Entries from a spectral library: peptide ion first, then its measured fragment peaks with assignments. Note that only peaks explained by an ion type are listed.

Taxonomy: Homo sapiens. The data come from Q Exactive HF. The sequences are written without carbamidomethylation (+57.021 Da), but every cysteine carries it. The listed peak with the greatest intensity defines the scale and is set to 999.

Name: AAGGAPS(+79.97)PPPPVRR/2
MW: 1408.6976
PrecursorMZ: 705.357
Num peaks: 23
112.087 22 imm R-NH3
115.087 19 a2
169.097 18 int. AP
175.119 93 y1
226.119 21 int. GAP
229.130 15 a4
257.124 67 b4
265.059 42 int. PS(+79.97)
283.140 21 int. GGAP
300.167 53 a5
328.161 92 b5
401.244 22 y7-NH3^2+
409.753 210 y7^2+
492.791 231 y9-H3PO4^2+
494.236 61 b7-H3PO4
585.331 31 y12-H3PO4^2+
607.366 24 y5-NH3
624.392 33 y5
644.388 31 int. PPPPVR
656.368 999 p-H3PO4^2+
721.450 30 y6
818.499 163 y7
984.575 29 y9-H3PO4
Chance of being right: 99%